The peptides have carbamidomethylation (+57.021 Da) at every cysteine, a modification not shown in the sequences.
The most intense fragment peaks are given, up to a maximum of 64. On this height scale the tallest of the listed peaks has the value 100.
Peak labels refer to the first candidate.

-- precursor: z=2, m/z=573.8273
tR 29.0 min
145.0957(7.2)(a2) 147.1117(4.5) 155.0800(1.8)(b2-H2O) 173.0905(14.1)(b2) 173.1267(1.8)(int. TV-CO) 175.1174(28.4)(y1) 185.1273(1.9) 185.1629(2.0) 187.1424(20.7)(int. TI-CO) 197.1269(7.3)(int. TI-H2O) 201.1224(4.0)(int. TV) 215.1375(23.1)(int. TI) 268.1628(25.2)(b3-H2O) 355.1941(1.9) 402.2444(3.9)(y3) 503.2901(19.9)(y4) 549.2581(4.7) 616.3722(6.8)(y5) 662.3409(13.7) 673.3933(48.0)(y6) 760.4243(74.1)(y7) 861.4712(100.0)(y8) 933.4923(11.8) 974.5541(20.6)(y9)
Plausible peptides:
- ATITSGLTVQR - very high
Modifications: none
Molecular formula: C48H87N15O17
Precursor error: -0.3 ppm
Explained intensity: 91%
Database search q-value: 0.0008

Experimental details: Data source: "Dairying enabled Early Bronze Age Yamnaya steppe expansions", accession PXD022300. Sample conditions: organism: Homo sapiens; material: dental calculus (ancient). Protein cleavage by trypsin. Instrument for these spectra: Q Exactive HF.